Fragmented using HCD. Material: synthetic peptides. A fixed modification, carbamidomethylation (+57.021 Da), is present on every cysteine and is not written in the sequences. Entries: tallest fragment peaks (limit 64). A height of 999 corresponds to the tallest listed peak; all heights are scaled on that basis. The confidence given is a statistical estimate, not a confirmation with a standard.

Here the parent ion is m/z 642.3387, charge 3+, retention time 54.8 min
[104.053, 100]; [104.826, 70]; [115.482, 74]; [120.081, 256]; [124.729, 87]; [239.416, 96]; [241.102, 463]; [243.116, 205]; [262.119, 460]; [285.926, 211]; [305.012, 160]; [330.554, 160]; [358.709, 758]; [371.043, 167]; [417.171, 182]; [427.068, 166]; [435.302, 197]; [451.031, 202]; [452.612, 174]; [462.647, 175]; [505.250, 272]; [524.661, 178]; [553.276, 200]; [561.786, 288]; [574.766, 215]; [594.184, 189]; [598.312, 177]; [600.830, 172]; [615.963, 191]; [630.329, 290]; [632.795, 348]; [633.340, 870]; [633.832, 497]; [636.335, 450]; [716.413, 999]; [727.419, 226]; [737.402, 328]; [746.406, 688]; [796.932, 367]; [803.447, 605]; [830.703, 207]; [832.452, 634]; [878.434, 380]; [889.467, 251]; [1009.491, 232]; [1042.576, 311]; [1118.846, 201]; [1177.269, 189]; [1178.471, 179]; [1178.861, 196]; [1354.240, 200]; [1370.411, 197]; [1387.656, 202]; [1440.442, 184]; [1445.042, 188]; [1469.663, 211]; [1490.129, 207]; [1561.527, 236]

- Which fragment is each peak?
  [(104.05, "imm(M)"), (120.08, "imm(F)"), (262.12, "b2"), (358.71, "y6++"), (417.17, "b4-NH3"), (636.34, "precursor-H2O+++"), (716.41, "y6"), (737.40, "y13-H2O++"), (746.41, "y13++"), (796.93, "y14++"), (803.45, "y7"), (832.45, "y15++"), (878.43, "b8"), (889.47, "y16++"), (1009.49, "b9")]

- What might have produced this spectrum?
  FNATPALYMLSPFSPLR
Estimated probability: 0.99
Competing matches: none found

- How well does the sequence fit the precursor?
  m/z (calc) = 642.3378; error = +1.3 ppm.

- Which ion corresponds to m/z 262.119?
  m/z 262.119 is identified as b2, representing the first 2 residues (FN), charge 1+.

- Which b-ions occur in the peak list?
  b2, b8 and b9.